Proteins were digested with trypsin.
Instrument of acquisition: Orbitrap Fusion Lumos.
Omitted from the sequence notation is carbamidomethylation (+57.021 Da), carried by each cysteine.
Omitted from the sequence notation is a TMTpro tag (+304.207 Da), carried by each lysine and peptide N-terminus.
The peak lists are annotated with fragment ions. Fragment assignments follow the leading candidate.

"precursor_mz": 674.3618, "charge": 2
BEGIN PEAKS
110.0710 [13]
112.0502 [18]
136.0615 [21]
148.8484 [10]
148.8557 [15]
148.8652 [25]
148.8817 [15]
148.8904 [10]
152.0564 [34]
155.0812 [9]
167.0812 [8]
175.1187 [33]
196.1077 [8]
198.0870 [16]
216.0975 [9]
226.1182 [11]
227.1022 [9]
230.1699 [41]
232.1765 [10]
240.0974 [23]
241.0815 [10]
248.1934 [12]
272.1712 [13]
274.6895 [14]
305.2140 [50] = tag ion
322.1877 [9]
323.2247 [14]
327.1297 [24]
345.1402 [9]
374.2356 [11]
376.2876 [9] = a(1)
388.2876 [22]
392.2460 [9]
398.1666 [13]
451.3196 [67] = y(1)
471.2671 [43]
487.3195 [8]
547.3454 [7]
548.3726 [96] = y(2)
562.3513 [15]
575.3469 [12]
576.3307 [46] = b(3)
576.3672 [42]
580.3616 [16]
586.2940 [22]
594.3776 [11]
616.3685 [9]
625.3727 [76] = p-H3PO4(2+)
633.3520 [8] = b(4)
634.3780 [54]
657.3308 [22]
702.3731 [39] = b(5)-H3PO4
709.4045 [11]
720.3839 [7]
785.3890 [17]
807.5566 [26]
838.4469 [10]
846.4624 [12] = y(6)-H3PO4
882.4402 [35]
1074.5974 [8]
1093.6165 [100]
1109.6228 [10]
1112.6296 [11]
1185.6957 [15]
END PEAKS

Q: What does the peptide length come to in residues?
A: Number of residues: 7.

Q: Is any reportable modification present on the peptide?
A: Yes: phosphorylation on S5.

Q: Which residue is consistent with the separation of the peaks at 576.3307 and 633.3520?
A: Observed 57.0213, residue mass 57.0215, matched to glycine (G).

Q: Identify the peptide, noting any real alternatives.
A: VGDGS(ph)PK 0.98

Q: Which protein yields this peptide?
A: Leucine zipper protein 1 (Luzp1, Q8R4U7), residues 862 to 868 (not unique: other genes encoding it, 1).

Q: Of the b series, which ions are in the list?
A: b3 and b4.